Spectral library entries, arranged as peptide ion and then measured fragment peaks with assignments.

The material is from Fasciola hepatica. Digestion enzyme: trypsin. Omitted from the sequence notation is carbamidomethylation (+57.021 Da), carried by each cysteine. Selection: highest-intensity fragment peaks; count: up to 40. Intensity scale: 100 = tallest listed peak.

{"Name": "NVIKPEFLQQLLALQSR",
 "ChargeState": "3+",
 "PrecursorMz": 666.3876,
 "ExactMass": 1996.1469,
 "data": [[169.099, 12], [199.177, 16], [201.121, 16], [214.126, 17], [228.137, 17], [240.097, 21], [242.155, 16], [255.167, 12], [257.115, 16], [327.219, 16], [383.301, 16], [390.217, 30, "y3"], [485.232, 17], [552.266, 24], [574.302, 71], [574.343, 37], [599.326, 24, "b10^2"], [615.342, 23], [629.368, 21], [655.877, 21, "b11^2"], [687.393, 33], [687.424, 100, "y6"], [726.359, 16], [728.422, 32], [747.932, 21, "b13^2"], [800.480, 43], [800.506, 48, "y7"], [871.486, 16], [892.523, 21, "y15^2"], [900.003, 16], [928.570, 64, "y8"], [941.548, 62, "b8"], [984.529, 16], [984.587, 16], [985.544, 27], [989.615, 21], [1069.619, 23, "b9"], [1103.577, 47], [1169.689, 12, "y10"], [1542.840, 21, "y13"]]}
Probability correct: 0.99

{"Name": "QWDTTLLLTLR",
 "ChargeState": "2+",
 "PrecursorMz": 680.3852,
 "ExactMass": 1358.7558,
 "data": [[143.082, 15], [270.126, 19], [287.149, 15, "a2"], [288.200, 13, "y2"], [297.130, 15, "b2-18"], [298.113, 9, "b2-17"], [389.250, 26, "y3"], [391.152, 9], [413.138, 9, "b3-17"], [502.316, 9], [502.339, 46, "y4"], [535.187, 13], [579.221, 31], [597.223, 28], [615.395, 11], [615.419, 66, "y5"], [619.266, 9], [671.862, 13, "prec-17^2"], [692.310, 9], [710.324, 26], [728.489, 32, "y6"], [728.525, 27], [811.559, 9], [823.345, 9], [829.547, 34, "y7"], [829.578, 34], [841.366, 9], [900.394, 13], [930.571, 13], [930.635, 15], [1045.559, 13], [1045.592, 17], [1045.614, 46, "y9"], [1045.641, 41], [1231.722, 15, "y10"], [1232.703, 9], [1324.751, 16], [1341.743, 100], [1341.795, 43], [1359.741, 31]]}
Probability correct: 0.99